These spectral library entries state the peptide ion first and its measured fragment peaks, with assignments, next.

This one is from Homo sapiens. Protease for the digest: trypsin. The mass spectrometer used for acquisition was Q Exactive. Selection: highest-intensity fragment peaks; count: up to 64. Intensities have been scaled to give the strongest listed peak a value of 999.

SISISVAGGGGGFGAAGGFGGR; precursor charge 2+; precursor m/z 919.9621
- 101.072,51
- 110.072,210
- 120.081,379 (imm(F))
- 129.102,774
- 130.065,124
- 130.086,45
- 136.076,126
- 147.113,142
- 159.092,112
- 173.128,432 (a2)
- 175.118,160 (y1)
- 186.124,34
- 187.108,37 (int SV)
- 195.087,101
- 201.123,525 (b2)
- 204.086,35
- 217.475,303
- 232.140,88 (y2)
- 234.144,96
- 270.144,638 (b3-H2O)
- 282.182,41
- 284.124,43
- 288.155,476 (b3)
- 294.153,42
- 339.165,87
- 351.202,87
- 355.233,48
- 357.175,93
- 369.214,213
- 373.244,36
- 383.229,224 (b4-H2O)
- 420.223,48
- 422.235,38
- 430.208,39
- 438.234,342
- 440.248,102
- 452.251,176
- 456.245,115
- 470.262,149 (b5-H2O)
- 488.272,93 (b5)
- 493.250,96 (y5)
- 509.273,188
- 527.282,83
- 550.271,265 (y6)
- 551.316,127
- 569.329,41 (b6-H2O)
- 604.341,48
- 621.309,164 (y7)
- 692.344,44 (y8)
- 697.392,44 (b8-H2O)
- 749.367,234 (y9)
- 896.441,107 (y10)
- 953.453,107 (y11)
- 1010.478,147 (y12)
- 1035.486,34
- 1067.502,201 (y13)
- 1124.525,382 (y14)
- 1131.600,97
- 1181.545,998 (y15)
- 1252.263,43
- 1252.580,999 (y16)
- 1351.647,195 (y17)
- 1352.669,152
- 1438.675,355 (y18)
Confidence: 99%

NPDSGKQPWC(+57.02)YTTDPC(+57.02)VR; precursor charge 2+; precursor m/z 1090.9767
- 129.102,67
- 175.119,78 (y1)
- 184.107,22 (a2)
- 186.122,23 (int GK)
- 195.075,20 (b2-NH3)
- 212.103,59 (b2)
- 273.154,24 (int SGK)
- 292.092,32
- 300.118,19 (int PDS)
- 309.119,24 (b3-H2O)
- 310.102,25 (b3-NH3)
- 327.129,28 (b3)
- 383.200,24
- 397.134,18 (b4-NH3)
- 401.213,52 (int SGKQ)
- 414.160,50 (b4)
- 436.147,16
- 440.261,18
- 453.172,20 (b5-H2O)
- 454.156,32 (b5-NH3)
- 471.181,30 (b5)
- 485.235,44 (int PDSGK)
- 499.222,15
- 514.244,26 (y4-NH3)
- 516.240,56
- 531.270,999 (y4)
- 533.269,33
- 581.268,18 (b6-H2O)
- 582.253,19 (b6-NH3)
- 595.281,24
- 599.277,119 (b6)
- 613.292,21 (int PDSGKQ)
- 616.305,26
- 646.300,25 (y5)
- 692.297,31
- 709.324,130 (b7-H2O)
- 710.315,96 (b7-NH3)
- 727.336,231 (b7)
- 747.342,36 (y6)
- 848.389,54 (y7)
- 901.409,16
- 924.357,23
- 927.916,57 (y15^2)
- 982.481,17
- 985.434,20 (y16^2)
- 1010.465,20 (b9)
- 1011.459,59 (y8)
- 1031.523,25
- 1033.954,29 (y17^2)
- 1034.458,51 (y17^2 isotope)
- 1073.463,17
- 1081.972,34 (p-H2O^2)
- 1082.467,81 (p-NH3^2)
- 1171.484,60 (y9)
- 1226.544,38
- 1324.557,17
- 1357.549,26 (y10)
- 1358.573,15
- 1454.617,409 (y11)
- 1536.654,23
- 1565.653,31 (y12-NH3)
- 1582.681,74 (y12)
- 1633.661,27 (b14-NH3)
- 1650.685,90 (b14)
Confidence: 99%